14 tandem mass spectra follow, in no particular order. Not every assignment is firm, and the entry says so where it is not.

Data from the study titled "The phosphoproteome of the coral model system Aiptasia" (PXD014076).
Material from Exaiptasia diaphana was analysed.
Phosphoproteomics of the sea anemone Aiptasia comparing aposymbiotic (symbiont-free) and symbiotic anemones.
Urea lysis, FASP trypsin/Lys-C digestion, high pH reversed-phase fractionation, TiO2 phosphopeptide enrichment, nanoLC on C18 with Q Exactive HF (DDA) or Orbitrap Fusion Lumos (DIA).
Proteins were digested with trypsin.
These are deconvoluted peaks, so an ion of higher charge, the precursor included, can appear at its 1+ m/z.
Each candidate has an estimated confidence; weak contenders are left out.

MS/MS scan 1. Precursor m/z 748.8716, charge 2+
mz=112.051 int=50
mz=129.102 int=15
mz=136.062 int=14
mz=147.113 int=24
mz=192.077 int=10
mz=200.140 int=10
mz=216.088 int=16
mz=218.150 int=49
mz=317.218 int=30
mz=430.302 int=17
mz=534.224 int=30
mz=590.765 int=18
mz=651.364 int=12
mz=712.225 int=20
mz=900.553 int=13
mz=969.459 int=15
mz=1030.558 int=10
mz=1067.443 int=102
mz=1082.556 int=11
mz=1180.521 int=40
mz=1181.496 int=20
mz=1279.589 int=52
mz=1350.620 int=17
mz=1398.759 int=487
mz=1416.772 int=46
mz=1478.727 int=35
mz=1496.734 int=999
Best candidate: S[Phospho]RSADDLLELVAK
Reliability: 0.55
Also possible: SRS[Phospho]ADDLLELVAK (0.45)
Observed mass: 1495.729 Da
Peak assignments, assuming the first: 147.11 is y1 | 218.15 is y2 | 317.22 is y3 | 430.30 is y4 | 712.23 is b6 | 1067.44 is b9 | 534.22 is b9^2+ | 1180.52 is b10 | 590.77 is b10^2+ | 1279.59 is b11 | 1350.62 is b12 | 129.10 is y1-H2O | 200.14 is y2-H2O | 969.46 is b9-H3PO4 | 1082.56 is b10-H3PO4 | 1496.73 is precursor

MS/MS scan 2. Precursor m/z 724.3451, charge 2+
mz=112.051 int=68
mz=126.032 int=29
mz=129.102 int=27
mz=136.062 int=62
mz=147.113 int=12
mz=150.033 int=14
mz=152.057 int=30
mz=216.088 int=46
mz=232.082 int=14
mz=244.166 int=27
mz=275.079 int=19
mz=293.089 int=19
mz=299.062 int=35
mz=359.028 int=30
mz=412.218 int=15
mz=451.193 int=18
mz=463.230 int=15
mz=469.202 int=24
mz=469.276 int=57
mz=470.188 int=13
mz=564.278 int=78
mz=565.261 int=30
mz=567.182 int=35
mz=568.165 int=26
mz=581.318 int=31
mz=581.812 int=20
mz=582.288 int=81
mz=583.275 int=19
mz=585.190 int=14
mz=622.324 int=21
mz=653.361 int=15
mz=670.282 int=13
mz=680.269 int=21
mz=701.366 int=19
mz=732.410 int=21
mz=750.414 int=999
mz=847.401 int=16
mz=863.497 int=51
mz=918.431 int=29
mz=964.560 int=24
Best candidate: TSS[Phospho]QTIPPSPGPAK
Reliability: 0.75
Also possible: TS[Phospho]SQTIPPSPGPAK (0.15); T[Phospho]SSQTIPPSPGPAK (0.05)
Observed mass: 1446.676 Da
Peak assignments, assuming the first: 147.11 is y1 | 469.28 is y5 | 653.36 is y7 | 750.41 is y8 | 863.50 is y9 | 585.19 is b5 | 129.10 is y1-H2O | 732.41 is y8-H2O | 581.32 is y12-H3PO4^2+ | 567.18 is b5-H2O | 568.17 is b5-NH3 | 680.27 is b6-H2O

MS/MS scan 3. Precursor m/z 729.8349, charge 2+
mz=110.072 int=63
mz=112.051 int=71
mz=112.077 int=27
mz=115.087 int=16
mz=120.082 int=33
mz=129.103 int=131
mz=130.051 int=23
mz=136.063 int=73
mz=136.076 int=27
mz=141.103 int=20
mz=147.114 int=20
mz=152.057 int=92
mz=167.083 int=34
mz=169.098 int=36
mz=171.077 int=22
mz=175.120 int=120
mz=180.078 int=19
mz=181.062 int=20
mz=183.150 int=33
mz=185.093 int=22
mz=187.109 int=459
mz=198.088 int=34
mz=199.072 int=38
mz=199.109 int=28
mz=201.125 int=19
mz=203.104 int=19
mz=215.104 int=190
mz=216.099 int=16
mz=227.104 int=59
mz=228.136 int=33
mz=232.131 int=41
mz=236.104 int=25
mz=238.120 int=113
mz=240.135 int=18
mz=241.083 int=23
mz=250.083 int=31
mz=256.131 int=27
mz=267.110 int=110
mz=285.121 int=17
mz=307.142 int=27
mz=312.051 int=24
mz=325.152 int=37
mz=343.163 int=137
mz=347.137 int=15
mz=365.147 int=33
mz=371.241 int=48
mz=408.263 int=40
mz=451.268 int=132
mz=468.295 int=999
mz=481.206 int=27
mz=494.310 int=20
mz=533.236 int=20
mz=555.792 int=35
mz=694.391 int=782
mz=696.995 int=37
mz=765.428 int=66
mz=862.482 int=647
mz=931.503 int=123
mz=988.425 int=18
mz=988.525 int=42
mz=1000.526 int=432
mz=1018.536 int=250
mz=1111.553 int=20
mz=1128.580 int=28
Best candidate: DVQSS[Phospho]PAPEPPVR
Reliability: 0.90
Also possible: DVQS[Phospho]SPAPEPPVR (0.10)
Formula: C59H96N17O24P | Monoisotopic mass: 1457.6552 Da | Backbone bonds with an ion: 8 of 12 | Observed mass: 1457.655 Da | Residues the ladder does not order: D1-V2, S4-S5, P8-E9, P11-V12
Peak assignments, assuming the first: 175.12 is y1 | 371.24 is y3 | 468.30 is y4 | 694.39 is y6 | 765.43 is y7 | 862.48 is y8 | 215.10 is b2 | 343.16 is b3 | 451.27 is y4-NH3 | 931.50 is y9-H3PO4 | 1018.54 is y10-H3PO4 | 325.15 is b3-H2O | 187.11 is a2 | 141.10 is int(PA-CO) | 169.10 is int(PA) | 198.09 is int(QS-H2O) | 199.11 is int(PE-CO) | 216.10 is int(QS) | 227.10 is int(PE) | 228.14 is int(VQ)

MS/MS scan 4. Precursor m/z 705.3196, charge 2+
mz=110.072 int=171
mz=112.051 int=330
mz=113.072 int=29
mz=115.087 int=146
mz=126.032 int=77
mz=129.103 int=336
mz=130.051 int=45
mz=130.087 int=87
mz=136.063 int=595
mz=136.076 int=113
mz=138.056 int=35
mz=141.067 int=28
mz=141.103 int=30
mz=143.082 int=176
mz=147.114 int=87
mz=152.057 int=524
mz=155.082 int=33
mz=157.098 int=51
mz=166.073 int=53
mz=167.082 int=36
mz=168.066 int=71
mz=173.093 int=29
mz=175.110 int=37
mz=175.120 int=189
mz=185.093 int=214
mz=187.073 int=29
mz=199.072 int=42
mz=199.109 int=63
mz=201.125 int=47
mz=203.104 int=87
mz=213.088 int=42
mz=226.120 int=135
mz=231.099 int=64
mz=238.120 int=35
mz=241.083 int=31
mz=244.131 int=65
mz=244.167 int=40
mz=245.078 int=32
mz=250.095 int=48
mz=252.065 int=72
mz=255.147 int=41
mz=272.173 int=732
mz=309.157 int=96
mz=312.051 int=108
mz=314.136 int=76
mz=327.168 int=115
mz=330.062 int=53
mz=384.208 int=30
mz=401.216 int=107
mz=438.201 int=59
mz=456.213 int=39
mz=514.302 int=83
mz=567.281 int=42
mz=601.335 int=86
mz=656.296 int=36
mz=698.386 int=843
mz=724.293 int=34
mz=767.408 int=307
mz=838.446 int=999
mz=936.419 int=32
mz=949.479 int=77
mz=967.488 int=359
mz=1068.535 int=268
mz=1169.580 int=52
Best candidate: AATTEAS[Phospho]PSLEPR
Reliability: 0.99
Formula: C55H93N16O25P | Monoisotopic mass: 1408.6235 Da | Backbone bonds with an ion: 9 of 12 | Observed mass: 1408.625 Da | Residues the ladder does not order: T4-E5, A6-S7
Peak assignments: 175.12 is y1 | 272.17 is y2 | 401.22 is y3 | 514.30 is y4 | 601.34 is y5 | 698.39 is y6 | 936.42 is y8 | 143.08 is b2 | 244.13 is b3 | 255.15 is y2-NH3 | 767.41 is y7-H3PO4 | 384.21 is y7-H3PO4^2+ | 838.45 is y8-H3PO4 | 967.49 is y9-H3PO4 | 1068.54 is y10-H3PO4 | 1169.58 is y11-H3PO4 | 226.12 is b3-H2O | 327.17 is b4-H2O | 456.21 is b5-H2O | 115.09 is a2 | 155.08 is int(AT-H2O) | 157.10 is int(PS-CO) | 167.08 is int(PS-H2O) | 173.09 is int(AT) | 175.11 is int(TT-CO) | 185.09 is int(PS) | 201.13 is int(SL) | 203.10 is int(TT) | 213.09 is int(TE-H2O) | 231.10 is int(TE)

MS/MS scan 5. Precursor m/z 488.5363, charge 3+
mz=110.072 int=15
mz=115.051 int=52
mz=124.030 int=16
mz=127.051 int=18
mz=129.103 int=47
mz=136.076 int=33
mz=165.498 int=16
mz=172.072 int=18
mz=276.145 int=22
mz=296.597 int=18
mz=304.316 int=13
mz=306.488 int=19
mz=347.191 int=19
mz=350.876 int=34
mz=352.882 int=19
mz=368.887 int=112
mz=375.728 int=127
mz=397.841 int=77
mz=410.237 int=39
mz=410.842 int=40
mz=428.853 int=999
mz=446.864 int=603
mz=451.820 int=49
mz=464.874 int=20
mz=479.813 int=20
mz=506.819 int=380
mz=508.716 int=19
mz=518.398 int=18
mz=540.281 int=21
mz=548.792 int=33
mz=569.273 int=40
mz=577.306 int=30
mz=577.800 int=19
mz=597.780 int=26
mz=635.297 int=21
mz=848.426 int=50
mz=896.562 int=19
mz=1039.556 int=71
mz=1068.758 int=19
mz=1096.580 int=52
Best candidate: GGGGGYS[Phospho]PPRRS[Phospho]R
Reliability: 0.65
Also possible: GGGGGY[Phospho]SPPRRS[Phospho]R (0.20)
Observed mass: 1462.587 Da
Peak assignments, assuming the first: 848.43 is y6 | 115.05 is b2 | 172.07 is b3 | 375.73 is y6-H3PO4^2+ | 569.27 is y9-H3PO4^2+ | 597.78 is y10-H3PO4^2+ | 136.08 is imm. Y

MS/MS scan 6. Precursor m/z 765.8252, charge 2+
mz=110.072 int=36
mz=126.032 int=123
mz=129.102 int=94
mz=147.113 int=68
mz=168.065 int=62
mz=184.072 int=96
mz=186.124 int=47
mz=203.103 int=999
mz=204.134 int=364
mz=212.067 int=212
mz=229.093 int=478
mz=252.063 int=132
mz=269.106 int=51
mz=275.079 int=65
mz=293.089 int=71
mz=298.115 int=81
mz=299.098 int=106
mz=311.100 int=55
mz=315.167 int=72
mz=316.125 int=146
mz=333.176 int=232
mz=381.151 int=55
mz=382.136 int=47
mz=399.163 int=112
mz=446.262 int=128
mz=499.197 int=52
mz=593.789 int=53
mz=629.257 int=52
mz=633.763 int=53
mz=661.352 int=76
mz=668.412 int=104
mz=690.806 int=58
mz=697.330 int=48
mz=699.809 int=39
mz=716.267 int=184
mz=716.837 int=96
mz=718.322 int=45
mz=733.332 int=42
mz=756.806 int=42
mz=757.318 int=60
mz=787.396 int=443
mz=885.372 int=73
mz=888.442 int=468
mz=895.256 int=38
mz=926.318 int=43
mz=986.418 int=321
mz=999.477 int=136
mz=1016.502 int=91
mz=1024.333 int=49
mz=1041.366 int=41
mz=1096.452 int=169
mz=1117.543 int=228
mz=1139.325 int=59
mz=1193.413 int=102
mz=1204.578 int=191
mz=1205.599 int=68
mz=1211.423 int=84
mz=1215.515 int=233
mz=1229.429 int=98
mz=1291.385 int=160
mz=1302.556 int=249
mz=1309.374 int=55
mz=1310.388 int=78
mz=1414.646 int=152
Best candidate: NNSTQTGS[Phospho]SQLEGK
Reliability: 0.90
Also possible: NNSTQTGSS[Phospho]QLEGK (0.05)
Formula: C56H96N19O29P | Monoisotopic mass: 1529.6359 Da | Backbone bonds with an ion: 9 of 13 | Observed mass: 1529.636 Da | Residues the ladder does not order: T4-Q5, G7-S8, S9-Q10
Peak assignments, assuming the first: 147.11 is y1 | 204.13 is y2 | 333.18 is y3 | 446.26 is y4 | 661.35 is y6 | 885.37 is y8 | 986.42 is y9 | 1215.52 is y11 | 1302.56 is y12 | 229.09 is b2 | 316.13 is b3 | 129.10 is y1-H2O | 186.12 is y2-H2O | 315.17 is y3-H2O | 787.40 is y8-H3PO4 | 888.44 is y9-H3PO4 | 1016.50 is y10-H3PO4 | 1117.54 is y11-H3PO4 | 1204.58 is y12-H3PO4 | 212.07 is b2-NH3 | 298.12 is b3-H2O | 299.10 is b3-NH3 | 399.16 is b4-H2O | 629.26 is b6-NH3 | 716.84 is precursor-H3PO4^2+ | 757.32 is precursor-NH3^2+

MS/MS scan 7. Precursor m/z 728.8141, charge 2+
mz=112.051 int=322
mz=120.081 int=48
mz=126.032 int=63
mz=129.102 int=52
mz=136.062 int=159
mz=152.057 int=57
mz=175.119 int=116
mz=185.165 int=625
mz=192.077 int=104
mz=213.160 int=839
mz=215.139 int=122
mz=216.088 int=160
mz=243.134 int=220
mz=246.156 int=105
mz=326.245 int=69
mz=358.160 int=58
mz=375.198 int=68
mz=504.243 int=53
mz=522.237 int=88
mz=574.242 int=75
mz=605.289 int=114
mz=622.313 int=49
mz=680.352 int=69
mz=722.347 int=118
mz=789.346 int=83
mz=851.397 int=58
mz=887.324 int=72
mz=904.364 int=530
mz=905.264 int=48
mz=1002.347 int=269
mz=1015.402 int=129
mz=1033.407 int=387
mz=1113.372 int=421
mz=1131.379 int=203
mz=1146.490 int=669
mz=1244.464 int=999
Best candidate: IVIEDS[Phospho]DTEEAR
Reliability: 0.98
Formula: C56H94N15O28P | Monoisotopic mass: 1455.6130 Da | Backbone bonds with an ion: 9 of 11 | Observed mass: 1455.614 Da | Residues the ladder does not order: I1-V2, S6-D7
Peak assignments: 175.12 is y1 | 246.16 is y2 | 375.20 is y3 | 504.24 is y4 | 605.29 is y5 | 887.32 is y7 | 1002.35 is y8 | 1131.38 is y9 | 1244.46 is y10 | 213.16 is b2 | 326.25 is b3 | 789.35 is y7-H3PO4 | 904.36 is y8-H3PO4 | 1033.41 is y9-H3PO4 | 1113.37 is y9-H2O | 1146.49 is y10-H3PO4 | 185.17 is a2 | 215.14 is int(IE-CO) | 243.13 is int(IE) | 358.16 is int(IED)

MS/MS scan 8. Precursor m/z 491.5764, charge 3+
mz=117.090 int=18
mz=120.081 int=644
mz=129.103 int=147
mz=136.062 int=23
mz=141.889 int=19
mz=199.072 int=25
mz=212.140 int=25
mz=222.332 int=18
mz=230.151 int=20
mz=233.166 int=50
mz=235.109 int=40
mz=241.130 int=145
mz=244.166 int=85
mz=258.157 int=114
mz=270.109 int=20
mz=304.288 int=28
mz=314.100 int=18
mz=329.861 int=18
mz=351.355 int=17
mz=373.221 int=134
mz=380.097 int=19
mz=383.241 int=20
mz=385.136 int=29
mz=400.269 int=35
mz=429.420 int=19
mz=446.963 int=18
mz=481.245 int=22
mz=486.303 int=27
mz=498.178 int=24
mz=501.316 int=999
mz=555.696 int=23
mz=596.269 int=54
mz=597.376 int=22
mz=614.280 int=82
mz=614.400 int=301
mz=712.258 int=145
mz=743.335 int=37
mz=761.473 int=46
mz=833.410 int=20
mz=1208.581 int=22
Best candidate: KTS[Phospho]EADFITRPK
Reliability: 0.90
Also possible: KT[Phospho]SEADFITRPK (0.05)
Formula: C61H102N17O23P | Monoisotopic mass: 1471.7072 Da | Backbone bonds with an ion: 6 of 11 | Observed mass: 1471.707 Da | Residues the ladder does not order: K1-T2, S3-D6, P11-K12
Peak assignments, assuming the first: 244.17 is y2 | 400.27 is y3 | 501.32 is y4 | 614.40 is y5 | 761.47 is y6 | 230.15 is b2 | 712.26 is b6 | 129.10 is y1-H2O | 383.24 is y3-NH3 | 597.38 is y5-NH3 | 212.14 is b2-H2O | 614.28 is b6-H3PO4 | 258.16 is int(TR) | 120.08 is imm. F

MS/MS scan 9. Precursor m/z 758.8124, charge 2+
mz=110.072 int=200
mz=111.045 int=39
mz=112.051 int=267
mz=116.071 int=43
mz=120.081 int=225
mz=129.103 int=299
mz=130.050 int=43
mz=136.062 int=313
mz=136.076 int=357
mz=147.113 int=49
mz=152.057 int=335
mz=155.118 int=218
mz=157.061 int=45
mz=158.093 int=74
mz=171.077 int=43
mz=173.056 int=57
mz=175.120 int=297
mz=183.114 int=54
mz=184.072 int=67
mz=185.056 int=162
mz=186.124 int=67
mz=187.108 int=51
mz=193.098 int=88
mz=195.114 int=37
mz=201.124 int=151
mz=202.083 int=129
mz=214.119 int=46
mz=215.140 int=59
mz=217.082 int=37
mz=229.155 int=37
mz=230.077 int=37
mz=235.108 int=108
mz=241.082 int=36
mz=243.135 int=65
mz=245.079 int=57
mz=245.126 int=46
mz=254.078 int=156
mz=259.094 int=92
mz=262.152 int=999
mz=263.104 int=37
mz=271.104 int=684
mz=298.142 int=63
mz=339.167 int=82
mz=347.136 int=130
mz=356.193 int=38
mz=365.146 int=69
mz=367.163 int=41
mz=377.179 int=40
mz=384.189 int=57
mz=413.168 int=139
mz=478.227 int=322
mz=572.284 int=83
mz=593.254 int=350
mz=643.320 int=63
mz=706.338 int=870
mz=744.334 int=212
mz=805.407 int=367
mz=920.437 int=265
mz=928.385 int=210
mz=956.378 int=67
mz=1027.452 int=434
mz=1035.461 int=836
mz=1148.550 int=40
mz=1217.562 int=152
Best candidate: SNS[Phospho]IDDVIDTDSR
Reliability: 0.99
Formula: C56H94N17O30P | Monoisotopic mass: 1515.6090 Da | Backbone bonds with an ion: 11 of 12 | Observed mass: 1515.610 Da | Residues the ladder does not order: S1-N2
Peak assignments: 175.12 is y1 | 262.15 is y2 | 377.18 is y3 | 478.23 is y4 | 593.25 is y5 | 706.34 is y6 | 805.41 is y7 | 920.44 is y8 | 1035.46 is y9 | 1148.55 is y10 | 202.08 is b2 | 158.09 is y1-NH3 | 245.13 is y2-NH3 | 1217.56 is y11-H3PO4 | 184.07 is b2-H2O | 185.06 is b2-NH3 | 271.10 is b3-H3PO4 | 384.19 is b4-H3PO4 | 217.08 is int(DT)

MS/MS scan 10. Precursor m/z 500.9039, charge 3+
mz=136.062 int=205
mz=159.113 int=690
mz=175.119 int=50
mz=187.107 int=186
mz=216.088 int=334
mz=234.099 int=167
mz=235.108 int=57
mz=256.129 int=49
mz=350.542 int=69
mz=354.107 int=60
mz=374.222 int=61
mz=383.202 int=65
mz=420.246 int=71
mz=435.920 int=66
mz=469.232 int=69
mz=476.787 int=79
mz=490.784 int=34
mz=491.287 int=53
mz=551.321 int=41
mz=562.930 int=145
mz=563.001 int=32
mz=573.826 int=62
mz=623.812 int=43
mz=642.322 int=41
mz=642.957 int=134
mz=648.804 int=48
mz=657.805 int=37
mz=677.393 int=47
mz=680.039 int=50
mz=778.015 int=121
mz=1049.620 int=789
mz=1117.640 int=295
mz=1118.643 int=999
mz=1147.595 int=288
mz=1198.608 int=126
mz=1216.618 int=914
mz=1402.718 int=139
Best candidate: SVS[Phospho]PIRQLS[Phospho]PTR
Reliability: 0.80
Also possible: SVS[Phospho]PIRQLSPT[Phospho]R (0.05)
Observed mass: 1499.690 Da
Peak assignments, assuming the first: 175.12 is y1 | 469.23 is y7^2+ | 1147.60 is y9 | 383.20 is y9^3+ | 657.81 is y10^2+ | 187.11 is b2 | 354.11 is b3 | 420.25 is y7-H3PO4^2+ | 476.79 is y8-H3PO4^2+ | 1049.62 is y9-H3PO4 | 1216.62 is y10-H3PO4 | 648.80 is y10-H2O^2+ | 256.13 is b3-H3PO4 | 159.11 is a2

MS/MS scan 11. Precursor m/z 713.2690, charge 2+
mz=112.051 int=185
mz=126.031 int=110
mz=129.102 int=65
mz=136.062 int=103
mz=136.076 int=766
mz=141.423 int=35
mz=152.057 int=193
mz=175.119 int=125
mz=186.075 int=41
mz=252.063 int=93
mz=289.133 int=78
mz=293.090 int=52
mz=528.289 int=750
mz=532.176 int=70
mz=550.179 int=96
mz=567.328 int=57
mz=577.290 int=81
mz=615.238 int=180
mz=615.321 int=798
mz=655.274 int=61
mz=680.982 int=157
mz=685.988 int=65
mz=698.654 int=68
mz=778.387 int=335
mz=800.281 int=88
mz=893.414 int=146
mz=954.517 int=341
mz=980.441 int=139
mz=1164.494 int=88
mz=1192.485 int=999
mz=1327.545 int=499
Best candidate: YS[Phospho]DSDYSPGAQR
Reliability: 0.95
Formula: C56H81N16O26P | Monoisotopic mass: 1424.5246 Da | Backbone bonds with an ion: 6 of 11 | Observed mass: 1424.523 Da | Residues the ladder does not order: Y1-D3, P8-Q11
Peak assignments: 175.12 is y1 | 528.29 is y5 | 615.32 is y6 | 778.39 is y7 | 893.41 is y8 | 980.44 is y9 | 1164.49 is y11-H3PO4 | 550.18 is b5-H3PO4 | 800.28 is b7-H3PO4 | 136.08 is imm. Y

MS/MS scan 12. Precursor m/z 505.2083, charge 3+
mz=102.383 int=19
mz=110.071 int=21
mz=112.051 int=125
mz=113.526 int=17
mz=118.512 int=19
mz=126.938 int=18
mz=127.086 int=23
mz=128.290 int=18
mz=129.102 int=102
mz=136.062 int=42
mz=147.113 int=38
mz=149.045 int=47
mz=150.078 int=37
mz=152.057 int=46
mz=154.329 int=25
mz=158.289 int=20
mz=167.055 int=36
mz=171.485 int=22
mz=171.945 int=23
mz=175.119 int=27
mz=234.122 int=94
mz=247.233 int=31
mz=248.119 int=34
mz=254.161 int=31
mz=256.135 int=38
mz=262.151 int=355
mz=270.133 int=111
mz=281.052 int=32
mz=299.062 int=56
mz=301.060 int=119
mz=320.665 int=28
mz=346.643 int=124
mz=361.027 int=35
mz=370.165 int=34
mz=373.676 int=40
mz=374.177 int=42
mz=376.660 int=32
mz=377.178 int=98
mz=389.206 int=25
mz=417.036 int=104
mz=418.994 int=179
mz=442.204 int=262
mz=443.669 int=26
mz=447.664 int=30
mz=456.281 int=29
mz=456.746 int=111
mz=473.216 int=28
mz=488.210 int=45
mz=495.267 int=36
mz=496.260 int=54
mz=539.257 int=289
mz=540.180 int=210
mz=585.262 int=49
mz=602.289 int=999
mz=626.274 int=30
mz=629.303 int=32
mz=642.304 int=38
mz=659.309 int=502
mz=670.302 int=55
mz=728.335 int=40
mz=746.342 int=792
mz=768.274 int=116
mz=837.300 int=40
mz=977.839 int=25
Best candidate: DRTS[Phospho]PMSGPQDSR
Reliability: 0.85
Also possible: DRT[Phospho]SPMSGPQDSR (0.10)
Formula: C55H93N20O26PS | Monoisotopic mass: 1512.6028 Da | Backbone bonds with an ion: 7 of 12 | Observed mass: 1512.603 Da | Residues the ladder does not order: D1-S4, P5-M6, P9-Q10
Peak assignments, assuming the first: 175.12 is y1 | 262.15 is y2 | 377.18 is y3 | 602.29 is y5 | 659.31 is y6 | 746.34 is y7 | 373.68 is y7^2+ | 540.18 is b4 | 768.27 is b6 | 488.21 is y4-NH3 | 585.26 is y5-NH3 | 728.34 is y7-H2O | 442.20 is b4-H3PO4 | 539.26 is b5-H3PO4 | 270.13 is b5-H3PO4^2+ | 670.30 is b6-H3PO4 | 837.30 is b7-H2O | 447.66 is b8-H2O^2+

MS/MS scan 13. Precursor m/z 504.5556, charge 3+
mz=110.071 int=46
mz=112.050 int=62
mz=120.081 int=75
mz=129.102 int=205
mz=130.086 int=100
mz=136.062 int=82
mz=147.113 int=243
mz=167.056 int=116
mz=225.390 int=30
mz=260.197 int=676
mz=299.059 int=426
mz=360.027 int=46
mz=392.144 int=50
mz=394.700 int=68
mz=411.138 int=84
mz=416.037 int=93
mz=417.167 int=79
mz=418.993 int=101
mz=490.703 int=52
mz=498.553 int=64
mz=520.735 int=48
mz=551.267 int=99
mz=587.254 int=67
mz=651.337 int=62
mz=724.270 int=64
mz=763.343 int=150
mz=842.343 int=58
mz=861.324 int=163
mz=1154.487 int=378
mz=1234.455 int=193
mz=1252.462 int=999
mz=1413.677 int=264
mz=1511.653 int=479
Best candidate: SRS[Phospho]PTDHFEDLK
Reliability: 0.60
Also possible: S[Phospho]RSPTDHFEDLK (0.30)
Observed mass: 1510.645 Da
Peak assignments, assuming the first: 147.11 is y1 | 260.20 is y2 | 651.34 is y5 | 394.70 is y6^2+ | 551.27 is y9^2+ | 411.14 is b3 | 724.27 is b6 | 861.32 is b7 | 1252.46 is b10 | 129.10 is y1-H2O | 130.09 is y1-NH3 | 763.34 is b7-H3PO4 | 1154.49 is b10-H3PO4 | 1234.46 is b10-H2O | 498.55 is precursor-H2O^3+ | 1511.65 is precursor | 392.14 is int(FED) | 110.07 is imm. H | 120.08 is imm. F

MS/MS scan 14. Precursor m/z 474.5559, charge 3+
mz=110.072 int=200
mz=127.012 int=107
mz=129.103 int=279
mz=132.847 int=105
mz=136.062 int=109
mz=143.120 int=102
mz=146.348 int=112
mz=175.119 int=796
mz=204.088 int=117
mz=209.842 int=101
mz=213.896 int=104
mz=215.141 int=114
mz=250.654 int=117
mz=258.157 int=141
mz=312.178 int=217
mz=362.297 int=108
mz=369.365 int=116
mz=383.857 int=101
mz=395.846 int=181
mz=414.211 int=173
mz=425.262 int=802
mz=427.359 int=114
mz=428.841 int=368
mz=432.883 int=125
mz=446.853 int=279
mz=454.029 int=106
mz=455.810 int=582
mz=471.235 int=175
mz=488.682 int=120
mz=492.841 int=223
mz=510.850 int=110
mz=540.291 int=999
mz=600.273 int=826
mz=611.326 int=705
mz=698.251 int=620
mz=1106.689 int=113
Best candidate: RTS[Phospho]SGELADIHR
Reliability: 0.50
Also possible: RTSS[Phospho]GELADIHR (0.45)
Observed mass: 1420.646 Da
Peak assignments, assuming the first: 175.12 is y1 | 312.18 is y2 | 425.26 is y3 | 540.29 is y4 | 611.33 is y5 | 258.16 is b2 | 698.25 is b6 | 414.21 is b4-H3PO4 | 471.24 is b5-H3PO4 | 600.27 is b6-H3PO4 | 110.07 is imm. H